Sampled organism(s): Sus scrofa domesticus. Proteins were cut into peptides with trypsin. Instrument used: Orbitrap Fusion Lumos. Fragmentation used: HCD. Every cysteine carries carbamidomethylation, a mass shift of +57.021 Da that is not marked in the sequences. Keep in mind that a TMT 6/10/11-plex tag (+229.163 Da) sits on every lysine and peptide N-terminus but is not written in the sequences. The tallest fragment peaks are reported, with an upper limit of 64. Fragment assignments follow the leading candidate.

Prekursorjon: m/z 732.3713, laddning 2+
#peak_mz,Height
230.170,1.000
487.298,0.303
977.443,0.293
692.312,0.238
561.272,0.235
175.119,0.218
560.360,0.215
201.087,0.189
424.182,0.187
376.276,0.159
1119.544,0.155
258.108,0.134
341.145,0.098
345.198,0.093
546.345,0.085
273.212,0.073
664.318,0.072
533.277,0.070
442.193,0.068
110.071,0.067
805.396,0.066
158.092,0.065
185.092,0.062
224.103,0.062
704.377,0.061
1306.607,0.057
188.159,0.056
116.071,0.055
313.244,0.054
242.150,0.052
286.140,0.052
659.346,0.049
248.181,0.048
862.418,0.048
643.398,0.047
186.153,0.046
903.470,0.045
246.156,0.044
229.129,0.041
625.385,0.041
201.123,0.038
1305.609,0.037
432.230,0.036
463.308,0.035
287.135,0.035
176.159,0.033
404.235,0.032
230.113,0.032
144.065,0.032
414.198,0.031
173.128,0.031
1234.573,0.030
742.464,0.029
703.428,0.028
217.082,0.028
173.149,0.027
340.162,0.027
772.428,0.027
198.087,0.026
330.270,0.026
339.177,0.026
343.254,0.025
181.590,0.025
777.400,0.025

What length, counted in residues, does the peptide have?
Residue count: 11.

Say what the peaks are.
158.092 → y1-NH3
175.119 → y1
229.129 → y2-NH3
230.170 → cleaved tag
246.156 → y2
286.140 → int. IGD
345.198 → b1
404.235 → a2
414.198 → int. GDLQ
432.230 → b2
487.298 → y4
533.277 → a3
561.272 → b3
659.346 → y6
664.318 → a4
692.312 → b4
772.428 → y7
777.400 → a5
805.396 → b5
862.418 → b6
903.470 → y8
977.443 → b7
1119.544 → y10

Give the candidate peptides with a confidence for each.
DSEMIGDLQAR
Confidence: 99%